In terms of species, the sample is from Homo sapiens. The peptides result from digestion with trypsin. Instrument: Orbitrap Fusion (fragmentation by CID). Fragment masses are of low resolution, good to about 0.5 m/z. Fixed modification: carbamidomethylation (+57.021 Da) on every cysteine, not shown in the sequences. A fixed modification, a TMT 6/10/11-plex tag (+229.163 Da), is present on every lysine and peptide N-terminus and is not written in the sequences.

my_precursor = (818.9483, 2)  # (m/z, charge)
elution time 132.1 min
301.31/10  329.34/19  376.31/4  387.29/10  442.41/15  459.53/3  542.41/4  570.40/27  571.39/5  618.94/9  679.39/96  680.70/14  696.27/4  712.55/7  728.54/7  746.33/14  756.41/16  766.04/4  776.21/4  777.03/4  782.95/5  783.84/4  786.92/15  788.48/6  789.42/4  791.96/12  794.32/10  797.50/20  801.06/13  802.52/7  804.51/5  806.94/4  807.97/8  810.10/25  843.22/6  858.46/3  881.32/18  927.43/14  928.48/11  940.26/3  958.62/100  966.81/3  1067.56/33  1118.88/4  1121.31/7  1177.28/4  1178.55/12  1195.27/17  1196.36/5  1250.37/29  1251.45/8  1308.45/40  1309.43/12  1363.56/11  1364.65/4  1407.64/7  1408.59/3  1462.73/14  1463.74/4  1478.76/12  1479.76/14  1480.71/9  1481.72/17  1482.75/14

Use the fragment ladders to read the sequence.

The precursor ion (m/z 818.9483, charge 2+) has a neutral mass of 1635.882 Da.

We read the y series from the C-terminus, starting from water plus a proton (19.018):
y ion 387.29: +368.27 = a gap, not read here
y ion 679.39: +292.10 = tentatively E + Y, order unknown
y ion 794.32: +114.93 = D
y ion 881.32: +87.00 = S
y ion 1067.56: +186.24 = W
y ion 1308.45: +240.89 = tentatively L/I + Q, order unknown
The last y ion falls 328.44 short of MH+, which corresponds to V with the terminal +229.16

The b ladder begins at 1.007 (a proton) and is read from the N-terminus:
b1 329.34: +328.33 = V with the terminal +229.16
b2 442.41: +113.07 = L/I
b3 570.40: +127.99 = Q
b4 756.41: +186.01 = W
b6 958.62: +202.21 = tentatively A + M, or D + S, or T + T, order unknown
b8 1250.37: +291.75 = tentatively E + Y, order unknown
b9 1363.56: +113.19 = L/I
b10 1462.73: +99.17 = V
MH+ minus water minus the last b ion: 156.15 = R

Result: VLQWSD(291.75 Da)LVR, incomplete where a mass is shown. L = Leu or Ile.

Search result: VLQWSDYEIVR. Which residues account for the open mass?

- YE: calculated 292.106, observed 291.75
Peptide mass: 1635.882 Da (calculated).

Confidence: firm, 99%
Labelled peaks:
| m/z | ion |
|---|---|
| 301.31 | a1 |
| 329.34 | b1 |
| 387.29 | y3 |
| 442.41 | b2 |
| 542.41 | a3 |
| 570.40 | b3 |
| 571.39 | b3 isotope |
| 679.39 | y5 |
| 728.54 | a4 |
| 756.41 | b4 |
| 794.32 | y6 |
| 810.10 | p-H2O 2+ |
| 881.32 | y7 |
| 958.62 | b6 |
| 1067.56 | y8 |
| 1178.55 | y9-NH3 |
| 1250.37 | b8 |
| 1251.45 | b8 isotope |
| 1308.45 | y10 |
| 1309.43 | y10 isotope |
| 1363.56 | b9 |
| 1364.65 | b9 isotope |
| 1462.73 | b10 |
| 1463.74 | b10 isotope |